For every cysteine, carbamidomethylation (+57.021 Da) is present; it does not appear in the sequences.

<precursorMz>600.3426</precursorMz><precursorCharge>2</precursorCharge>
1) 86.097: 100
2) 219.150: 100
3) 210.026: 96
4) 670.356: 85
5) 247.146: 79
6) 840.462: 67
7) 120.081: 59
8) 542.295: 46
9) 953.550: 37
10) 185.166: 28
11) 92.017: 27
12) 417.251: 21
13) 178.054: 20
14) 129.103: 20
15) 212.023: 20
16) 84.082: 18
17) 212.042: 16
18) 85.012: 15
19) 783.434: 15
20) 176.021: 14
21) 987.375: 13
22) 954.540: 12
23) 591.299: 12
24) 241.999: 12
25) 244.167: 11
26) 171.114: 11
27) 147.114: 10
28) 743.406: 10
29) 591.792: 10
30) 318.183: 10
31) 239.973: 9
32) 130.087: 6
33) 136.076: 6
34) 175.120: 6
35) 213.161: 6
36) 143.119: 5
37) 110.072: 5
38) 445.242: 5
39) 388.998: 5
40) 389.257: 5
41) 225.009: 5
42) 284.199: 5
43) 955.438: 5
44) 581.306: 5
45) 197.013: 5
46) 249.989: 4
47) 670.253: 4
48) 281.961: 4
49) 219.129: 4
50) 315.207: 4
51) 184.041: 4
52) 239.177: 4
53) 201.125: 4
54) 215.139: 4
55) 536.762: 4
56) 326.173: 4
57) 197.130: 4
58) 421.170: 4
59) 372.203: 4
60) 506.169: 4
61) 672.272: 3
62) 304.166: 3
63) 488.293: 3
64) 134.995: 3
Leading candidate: FVIGIAGPPGSGK [0.99]
Modifications: none; Matched intensity: 64%; Backbone bonds with an ion: 7 of 12; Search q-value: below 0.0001; Neutral mass: 1198.671 Da; Residues the ladder does not order: F1-V2, A6-G7, P9-G12
Fragment ions:
ion	m/z
imm. K-NH3	84.08
imm. L/I	86.10
imm. F	120.08
y1-H2O+	129.10
y1-NH3+	130.09
int. IG-CO	143.12
y1+	147.11
int. IG	171.11
int. VI-CO	185.17
int. VI	213.16
a2+	219.15
b2+	247.15
int. IGI	284.20
a4+	389.26
b4+	417.25
y5+	445.24
y6+	542.30
y7-H2O+	581.31
y8+	670.36
y9+	783.43
y10+	840.46
y11+	953.55

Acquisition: Proteins were proteolysed with trypsin. Data acquired on Q Exactive.